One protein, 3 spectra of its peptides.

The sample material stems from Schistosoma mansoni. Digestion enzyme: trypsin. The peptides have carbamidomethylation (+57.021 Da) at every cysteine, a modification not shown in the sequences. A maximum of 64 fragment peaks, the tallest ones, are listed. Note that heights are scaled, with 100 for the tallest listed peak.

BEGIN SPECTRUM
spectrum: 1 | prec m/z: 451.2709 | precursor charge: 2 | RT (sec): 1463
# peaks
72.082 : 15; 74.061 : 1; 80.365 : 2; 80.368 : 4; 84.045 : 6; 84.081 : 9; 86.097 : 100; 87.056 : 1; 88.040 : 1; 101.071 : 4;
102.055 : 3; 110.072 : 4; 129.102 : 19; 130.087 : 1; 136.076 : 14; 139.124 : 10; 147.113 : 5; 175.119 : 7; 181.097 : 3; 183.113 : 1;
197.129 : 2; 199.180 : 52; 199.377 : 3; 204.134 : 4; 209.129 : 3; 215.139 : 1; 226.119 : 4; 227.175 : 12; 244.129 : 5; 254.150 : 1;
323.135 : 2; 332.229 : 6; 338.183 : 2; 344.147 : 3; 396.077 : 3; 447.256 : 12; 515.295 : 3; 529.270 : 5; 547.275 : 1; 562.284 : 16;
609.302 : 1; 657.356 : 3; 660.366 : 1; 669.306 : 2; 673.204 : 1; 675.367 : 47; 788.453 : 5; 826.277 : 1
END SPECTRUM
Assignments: y1 +K (147.113), y2 +G (204.134), y3 +K (332.229), y4 +D (447.256), y5 +D (562.284), y6 +I (675.367), y6++ (338.183), y7 +I (788.453), b2 +LI (227.175), y1-H2O (129.102), y1-NH3 (130.087), y6-H2O (657.356), a2 (199.180), DK internal (244.129), IDD internal (344.147), imm(K-NH3) (84.081), imm(L/I) (86.097), imm(D) (88.040)
Call: LIIDDKGK
Estimated probability: 0.99

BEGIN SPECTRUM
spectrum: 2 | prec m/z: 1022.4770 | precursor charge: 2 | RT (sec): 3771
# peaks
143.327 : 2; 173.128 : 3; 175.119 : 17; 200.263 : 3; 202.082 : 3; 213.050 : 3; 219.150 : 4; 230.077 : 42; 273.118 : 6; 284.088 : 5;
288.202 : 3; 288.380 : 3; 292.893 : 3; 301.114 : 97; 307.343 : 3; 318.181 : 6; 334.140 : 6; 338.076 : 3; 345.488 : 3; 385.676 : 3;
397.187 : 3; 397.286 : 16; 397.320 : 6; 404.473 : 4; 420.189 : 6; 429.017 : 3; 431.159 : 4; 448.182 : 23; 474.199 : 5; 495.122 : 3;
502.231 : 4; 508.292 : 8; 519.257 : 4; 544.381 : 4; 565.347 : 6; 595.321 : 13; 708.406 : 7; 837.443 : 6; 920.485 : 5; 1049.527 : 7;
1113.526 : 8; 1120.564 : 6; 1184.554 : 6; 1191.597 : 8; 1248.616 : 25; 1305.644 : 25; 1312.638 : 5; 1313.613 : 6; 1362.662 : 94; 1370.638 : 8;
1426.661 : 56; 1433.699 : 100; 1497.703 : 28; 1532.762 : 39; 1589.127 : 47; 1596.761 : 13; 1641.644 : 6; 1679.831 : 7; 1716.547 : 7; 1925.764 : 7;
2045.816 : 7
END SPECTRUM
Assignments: y1 +R (175.119), y2 +L (288.202), y4 +GY (508.292), y5 +S (595.321), y6 +L (708.406), y7 +E (837.443), y9 +EM[+15.9949] (1113.526), y10 +A (1184.554), y12 +GA (1312.638), y14 +GG (1426.661), y15 +A (1497.703), y16 +V (1596.761), b2 +ND (230.077), b3 +A (301.114), b4 +F (448.182), y8-CH4SO (920.485), y9-CH4SO (1049.527), y10-CH4SO (1120.564), y11-CH4SO (1191.597), y12-CH4SO (1248.616), y13-CH4SO (1305.644), y14-CH4SO (1362.662), y15-CH4SO (1433.699), y16-CH4SO (1532.762), y17-CH4SO (1679.831), b2-NH3 (213.050), b3-NH3 (284.088), b4-NH3 (431.159), a2 (202.082), a3 (273.118), a4 (420.189), AFV internal (318.181), DAF internal (334.140)
Call: NDAFVAGGGAAEM[+15.9949]ELSGYLR
Estimated probability: 0.99

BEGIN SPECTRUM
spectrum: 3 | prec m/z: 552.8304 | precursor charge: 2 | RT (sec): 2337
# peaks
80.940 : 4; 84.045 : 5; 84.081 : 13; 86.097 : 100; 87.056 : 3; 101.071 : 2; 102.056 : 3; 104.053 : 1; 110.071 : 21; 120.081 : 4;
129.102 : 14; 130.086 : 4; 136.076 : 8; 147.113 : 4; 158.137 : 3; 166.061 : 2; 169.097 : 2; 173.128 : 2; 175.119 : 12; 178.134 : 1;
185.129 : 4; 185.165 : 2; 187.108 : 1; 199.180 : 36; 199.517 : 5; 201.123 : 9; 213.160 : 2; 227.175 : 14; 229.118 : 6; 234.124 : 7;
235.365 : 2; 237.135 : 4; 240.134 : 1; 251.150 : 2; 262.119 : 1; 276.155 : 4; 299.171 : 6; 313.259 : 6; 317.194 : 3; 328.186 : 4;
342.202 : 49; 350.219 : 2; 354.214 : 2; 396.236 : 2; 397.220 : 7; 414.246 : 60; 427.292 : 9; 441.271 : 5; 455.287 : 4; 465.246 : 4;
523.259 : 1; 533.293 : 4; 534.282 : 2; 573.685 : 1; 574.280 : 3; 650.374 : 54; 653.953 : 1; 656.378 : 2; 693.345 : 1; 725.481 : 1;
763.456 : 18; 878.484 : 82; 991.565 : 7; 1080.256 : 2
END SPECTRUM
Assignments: y1 +R (175.119), y3 +AA (317.194), y4 +P (414.246), y5++ +H (276.155), y6 +V (650.374), y7 +I (763.456), y8 +D (878.484), y9 +L (991.565), b2 +LL (227.175), b3 +D (342.202), b4 +I (455.287), y4-H2O (396.236), y4-NH3 (397.220), y5-NH3 (534.282), a2 (199.180), a4 (427.292), PA internal (169.097), IV-CO internal (185.165), LD-CO internal (201.123), IV internal (213.160), LD internal (229.118), VH internal (237.135), PAA internal (240.134), DIV internal (328.186), IVH internal (350.219), LDIV internal (441.271), DIVH internal (465.246), imm(L/I) (86.097), imm(H) (110.071)
Call: LLDIVHPAAR
Estimated probability: 0.99

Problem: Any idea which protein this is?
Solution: T-complex protein 1 subunit eta (A0A3Q0KPW4).

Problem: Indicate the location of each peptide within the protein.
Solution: LIIDDKGK (49-56), LLDIVHPAAR (69-78), NDAFVAGGGAAEMELSGYLR (403-422).

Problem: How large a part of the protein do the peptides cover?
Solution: Covered residues: 38/542 (7%).